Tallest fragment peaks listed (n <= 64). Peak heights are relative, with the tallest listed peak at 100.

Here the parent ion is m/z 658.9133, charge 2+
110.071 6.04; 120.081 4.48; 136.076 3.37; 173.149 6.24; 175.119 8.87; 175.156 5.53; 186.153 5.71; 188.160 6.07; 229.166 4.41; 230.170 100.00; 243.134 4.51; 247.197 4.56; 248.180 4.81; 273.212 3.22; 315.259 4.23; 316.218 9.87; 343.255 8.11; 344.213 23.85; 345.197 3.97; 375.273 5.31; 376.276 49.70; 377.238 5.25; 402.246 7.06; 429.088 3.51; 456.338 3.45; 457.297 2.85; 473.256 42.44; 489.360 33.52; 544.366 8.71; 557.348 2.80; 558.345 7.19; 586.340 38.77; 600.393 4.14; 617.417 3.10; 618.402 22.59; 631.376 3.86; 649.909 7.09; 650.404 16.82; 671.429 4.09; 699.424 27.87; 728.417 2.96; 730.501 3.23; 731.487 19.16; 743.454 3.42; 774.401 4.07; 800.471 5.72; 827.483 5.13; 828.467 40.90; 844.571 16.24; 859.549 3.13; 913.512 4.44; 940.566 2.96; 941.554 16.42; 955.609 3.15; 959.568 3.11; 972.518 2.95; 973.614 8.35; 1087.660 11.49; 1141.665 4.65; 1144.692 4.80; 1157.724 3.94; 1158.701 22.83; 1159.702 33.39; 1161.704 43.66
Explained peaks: y1 376.276 | y2 489.360 | y3 618.402 | y4 731.487 | y5 844.571 | y6 973.614 | b1 344.213 | b2 473.256 | b3 586.340 | b4 699.424 | b5 828.467 | b6 941.554 | y3-H2O 600.393 | y6-H2O 955.609 | a1 316.218 | a3 558.345 | a4 671.429 | a5 800.471 | precursor-H2O^2 649.909 | precursor-NH3^2 650.404 | internal EL 243.134 | cleaved tag 230.170
First choice: (tmt)-NELLEIK(tmt)
Confidence: 0.50
Also possible: (tmt)-NEILELK(tmt), 0.50
These differ only by I and L, which have the same mass.
Precursor neutral mass: 1315.812 Da

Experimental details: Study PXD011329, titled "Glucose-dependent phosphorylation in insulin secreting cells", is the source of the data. The origin of the sample is Rattus norvegicus. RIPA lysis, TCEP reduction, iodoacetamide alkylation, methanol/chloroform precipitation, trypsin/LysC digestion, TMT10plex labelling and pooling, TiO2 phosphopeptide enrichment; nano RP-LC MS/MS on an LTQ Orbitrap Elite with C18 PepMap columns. Sample conditions: strain: INS-1E; material: cell lysate; medium: Krebs-Ringer bicarbonate HEPES buffer; multiplexed conditions: high glucose 16.7 mM and low glucose 2.5 mM at 5, 30 and 60 min. Proteolysis: trypsin. The measurements were made on LTQ Orbitrap Elite.